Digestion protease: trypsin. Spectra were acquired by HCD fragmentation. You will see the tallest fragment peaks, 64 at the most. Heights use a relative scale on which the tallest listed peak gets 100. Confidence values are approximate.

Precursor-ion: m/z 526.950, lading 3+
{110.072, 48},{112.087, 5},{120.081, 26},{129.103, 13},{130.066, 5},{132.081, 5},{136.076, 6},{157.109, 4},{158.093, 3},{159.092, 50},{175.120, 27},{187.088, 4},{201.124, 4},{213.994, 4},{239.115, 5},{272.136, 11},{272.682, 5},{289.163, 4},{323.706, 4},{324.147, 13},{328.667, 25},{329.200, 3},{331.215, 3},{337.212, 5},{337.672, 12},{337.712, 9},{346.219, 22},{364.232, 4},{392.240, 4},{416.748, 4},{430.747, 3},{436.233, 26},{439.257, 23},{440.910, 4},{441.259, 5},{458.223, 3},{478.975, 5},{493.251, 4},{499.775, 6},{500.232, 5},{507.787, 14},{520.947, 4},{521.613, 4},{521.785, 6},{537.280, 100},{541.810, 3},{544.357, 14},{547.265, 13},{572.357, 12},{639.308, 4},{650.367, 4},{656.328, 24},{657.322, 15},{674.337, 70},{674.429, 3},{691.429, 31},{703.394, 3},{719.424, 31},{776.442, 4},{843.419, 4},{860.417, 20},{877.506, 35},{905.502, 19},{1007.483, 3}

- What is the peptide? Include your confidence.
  {"RKSSLFWHTFNR": "almost certain, 99%"}

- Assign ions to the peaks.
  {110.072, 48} [imm H],{112.087, 5} [imm R-NH3],{120.081, 26} [imm F],{129.103, 13} [n/a],{130.066, 5} [n/a],{132.081, 5} [n/a],{136.076, 6} [n/a],{157.109, 4} [y1-H2O],{158.093, 3} [y1-NH3],{159.092, 50} [imm W],{175.120, 27} [y1],{187.088, 4} [n/a],{201.124, 4} [SL internal],{213.994, 4} [n/a],{239.115, 5} [HT internal],{272.136, 11} [y2-NH3],{272.682, 5} [n/a],{289.163, 4} [y2],{323.706, 4} [n/a],{324.147, 13} [WH internal],{328.667, 25} [y5-H2O^2+],{329.200, 3} [n/a],{331.215, 3} [n/a],{337.212, 5} [n/a],{337.672, 12} [y5^2+],{337.712, 9} [n/a],{346.219, 22} [n/a],{364.232, 4} [n/a],{392.240, 4} [n/a],{416.748, 4} [n/a],{430.747, 3} [n/a],{436.233, 26} [y3],{439.257, 23} [n/a],{440.910, 4} [n/a],{441.259, 5} [b4-H2O],{458.223, 3} [n/a],{478.975, 5} [n/a],{493.251, 4} [n/a],{499.775, 6} [n/a],{500.232, 5} [n/a],{507.787, 14} [n/a],{520.947, 4} [prec-H2O^3+],{521.613, 4} [n/a],{521.785, 6} [b8^2+],{537.280, 100} [y4],{541.810, 3} [n/a],{544.357, 14} [a5],{547.265, 13} [n/a],{572.357, 12} [b5],{639.308, 4} [y10-NH3^2+],{650.367, 4} [n/a],{656.328, 24} [y5-H2O],{657.322, 15} [y5-NH3],{674.337, 70} [y5],{674.429, 3} [n/a],{691.429, 31} [a6],{703.394, 3} [n/a],{719.424, 31} [b6],{776.442, 4} [n/a],{843.419, 4} [n/a],{860.417, 20} [y6],{877.506, 35} [a7],{905.502, 19} [b7],{1007.483, 3} [y7]

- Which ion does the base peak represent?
  m/z 537.280 is labelled y4, which refers to the last 4 residues (TFNR), charge 1+.

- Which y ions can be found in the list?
  y1, y2, y3, y4, y5, y6 and y7.

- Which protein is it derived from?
  Spermatogenesis-associated protein 13 (SPATA13, Q96N96), residues 635 to 646.